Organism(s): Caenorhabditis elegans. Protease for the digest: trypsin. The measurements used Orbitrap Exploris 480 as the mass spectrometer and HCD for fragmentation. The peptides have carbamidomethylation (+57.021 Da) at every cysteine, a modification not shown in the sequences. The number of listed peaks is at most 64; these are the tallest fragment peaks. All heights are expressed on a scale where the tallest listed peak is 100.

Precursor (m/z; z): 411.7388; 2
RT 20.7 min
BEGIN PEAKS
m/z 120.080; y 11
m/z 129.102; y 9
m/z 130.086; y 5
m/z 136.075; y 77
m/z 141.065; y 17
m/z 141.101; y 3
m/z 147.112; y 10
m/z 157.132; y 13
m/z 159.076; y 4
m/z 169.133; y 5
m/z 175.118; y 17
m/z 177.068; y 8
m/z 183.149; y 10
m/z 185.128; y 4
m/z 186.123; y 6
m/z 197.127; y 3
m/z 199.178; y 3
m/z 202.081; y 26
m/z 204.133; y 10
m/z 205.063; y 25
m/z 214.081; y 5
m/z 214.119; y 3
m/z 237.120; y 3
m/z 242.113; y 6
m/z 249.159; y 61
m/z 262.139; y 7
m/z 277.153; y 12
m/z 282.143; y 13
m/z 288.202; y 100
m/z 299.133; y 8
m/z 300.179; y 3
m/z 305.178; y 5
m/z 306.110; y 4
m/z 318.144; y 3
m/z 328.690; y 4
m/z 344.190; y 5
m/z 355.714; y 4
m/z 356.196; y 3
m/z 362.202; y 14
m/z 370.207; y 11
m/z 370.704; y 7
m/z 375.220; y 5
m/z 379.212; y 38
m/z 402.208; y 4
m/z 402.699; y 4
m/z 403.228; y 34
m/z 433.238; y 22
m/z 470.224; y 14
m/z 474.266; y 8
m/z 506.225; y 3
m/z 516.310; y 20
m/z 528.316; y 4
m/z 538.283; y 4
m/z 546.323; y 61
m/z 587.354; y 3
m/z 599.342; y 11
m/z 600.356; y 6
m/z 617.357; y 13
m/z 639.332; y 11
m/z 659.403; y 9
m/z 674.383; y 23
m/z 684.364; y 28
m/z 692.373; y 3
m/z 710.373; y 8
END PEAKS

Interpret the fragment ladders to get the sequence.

The precursor appears at m/z 411.7388 with charge 2+; its neutral mass is 821.463 Da.

Reading the y ions from the C-terminus, with water plus a proton (19.018) as the start:
y1 147.112: +128.094 = K
y2 204.133: +57.021 = G
y3 305.178: +101.045 = T
y4 362.202: +57.024 = G
y5 433.238: +71.036 = A
y6 546.323: +113.085 = L/I
y7 659.403: +113.080 = L/I
MH+ exceeds the last y ion by 163.07, corresponding to Y

The spectrum is assigned to YIIAGTGK, calculated mass 821.465 Da. The ladders do not distinguish L from I.

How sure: firm
Assignments:
- 129.102: y1-H2O+
- 130.086: y1-NH3+
- 136.075: imm(Y)
- 147.112: y1+
- 186.123: y2-H2O+
- 204.133: y2+
- 249.159: a2+
- 277.153: b2+
- 305.178: y3+
- 344.190: y4-H2O+
- 362.202: y4+
- 403.228: precursor-NH3++
- 433.238: y5+
- 528.316: y6-H2O+
- 546.323: y6+
- 659.403: y7+